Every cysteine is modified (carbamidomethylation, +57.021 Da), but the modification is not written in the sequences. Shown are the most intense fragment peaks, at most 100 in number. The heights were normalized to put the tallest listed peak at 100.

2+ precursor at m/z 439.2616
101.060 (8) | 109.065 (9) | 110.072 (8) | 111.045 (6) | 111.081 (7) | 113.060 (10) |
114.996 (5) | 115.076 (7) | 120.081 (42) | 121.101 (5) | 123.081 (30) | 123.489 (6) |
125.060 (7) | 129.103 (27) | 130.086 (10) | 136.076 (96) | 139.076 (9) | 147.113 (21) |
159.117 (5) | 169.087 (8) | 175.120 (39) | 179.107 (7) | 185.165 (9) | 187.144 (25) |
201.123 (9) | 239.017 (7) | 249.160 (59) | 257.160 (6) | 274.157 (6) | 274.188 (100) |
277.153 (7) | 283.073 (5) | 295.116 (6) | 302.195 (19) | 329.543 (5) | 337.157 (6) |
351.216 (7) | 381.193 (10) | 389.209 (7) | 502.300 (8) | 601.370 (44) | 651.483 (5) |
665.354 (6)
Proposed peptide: YIVIDVR
Confidence: confident, 99%
Chemical formula: C41H68N10O11
Monoisotopic mass: 876.5069 Da
Precursor error: +2.0 ppm
Bonds covered: 5 of 6
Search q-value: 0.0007
Protein's organism: Phaeodactylum tricornutum
Annotated peaks: immonium Y (136.076), y1 (175.120), a2 (249.160), y2-NH3 (257.160), y2 (274.188), b2 (277.153), y3 (389.209), y4 (502.300), y5 (601.370)

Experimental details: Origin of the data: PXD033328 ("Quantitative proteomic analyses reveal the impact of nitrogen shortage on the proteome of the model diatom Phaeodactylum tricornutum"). Material from Phaeodactylum tricornutum was analysed. 20 µg protein stacked in NuPAGE gel, in-gel trypsin digestion, tip-based strong cation exchange into 4 fractions, C18 desalting; nanoLC (Reprosil C18, 140 min gradient) on Q Exactive HF, data-dependent MS/MS. Sample conditions: strain: Pt1 CCMP2561; material: cells; time: 7 days. Protease for the digest: trypsin. Spectra were recorded on Q Exactive HF using HCD fragmentation.